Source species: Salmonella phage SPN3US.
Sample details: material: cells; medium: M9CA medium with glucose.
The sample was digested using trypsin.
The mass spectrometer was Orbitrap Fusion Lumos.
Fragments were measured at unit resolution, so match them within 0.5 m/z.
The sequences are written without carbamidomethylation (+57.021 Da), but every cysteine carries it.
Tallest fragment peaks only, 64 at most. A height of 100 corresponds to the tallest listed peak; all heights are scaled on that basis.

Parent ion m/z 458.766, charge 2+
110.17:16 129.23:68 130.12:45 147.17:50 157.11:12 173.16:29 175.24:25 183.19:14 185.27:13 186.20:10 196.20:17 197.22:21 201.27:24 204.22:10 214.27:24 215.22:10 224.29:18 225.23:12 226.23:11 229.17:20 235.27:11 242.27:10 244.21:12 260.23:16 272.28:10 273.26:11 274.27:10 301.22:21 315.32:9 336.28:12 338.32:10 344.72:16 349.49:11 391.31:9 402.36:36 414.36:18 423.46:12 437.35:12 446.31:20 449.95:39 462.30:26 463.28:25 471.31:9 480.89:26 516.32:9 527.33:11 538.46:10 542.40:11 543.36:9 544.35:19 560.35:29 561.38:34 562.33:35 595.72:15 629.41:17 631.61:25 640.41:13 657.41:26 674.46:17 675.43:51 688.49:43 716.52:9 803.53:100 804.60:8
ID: IDKNWIK - 99%
Calculated mass: 915.5178 Da; Matched intensity: 40%; Bond coverage: 6 of 6
What each peak is:
110.17 16 unassigned
129.23 68 y1-H2O
130.12 45 unassigned
147.17 50 y1
157.11 12 unassigned
173.16 29 unassigned
175.24 25 unassigned
183.19 14 unassigned
185.27 13 unassigned
186.20 10 unassigned
196.20 17 unassigned
197.22 21 unassigned
201.27 24 a2
204.22 10 unassigned
214.27 24 unassigned
215.22 10 unassigned
224.29 18 unassigned
225.23 12 unassigned
226.23 11 unassigned
229.17 20 b2
235.27 11 unassigned
242.27 10 y2-H2O
244.21 12 unassigned
260.23 16 y2
272.28 10 unassigned
273.26 11 unassigned
274.27 10 unassigned
301.22 21 unassigned
315.32 9 unassigned
336.28 12 unassigned
338.32 10 unassigned
344.72 16 y5++
349.49 11 unassigned
391.31 9 unassigned
402.36 36 y6++
414.36 18 unassigned
423.46 12 unassigned
437.35 12 unassigned
446.31 20 y3
449.95 39 prec-H2O++
462.30 26 unassigned
463.28 25 unassigned
471.31 9 b4
480.89 26 unassigned
516.32 9 unassigned
527.33 11 unassigned
538.46 10 unassigned
542.40 11 unassigned
543.36 9 unassigned
544.35 19 unassigned
560.35 29 y4
561.38 34 unassigned
562.33 35 unassigned
595.72 15 unassigned
629.41 17 unassigned
631.61 25 unassigned
640.41 13 b5-NH3
657.41 26 b5
674.46 17 unassigned
675.43 51 unassigned
688.49 43 y5
716.52 9 unassigned
803.53 100 y6
804.60 8 y6 13C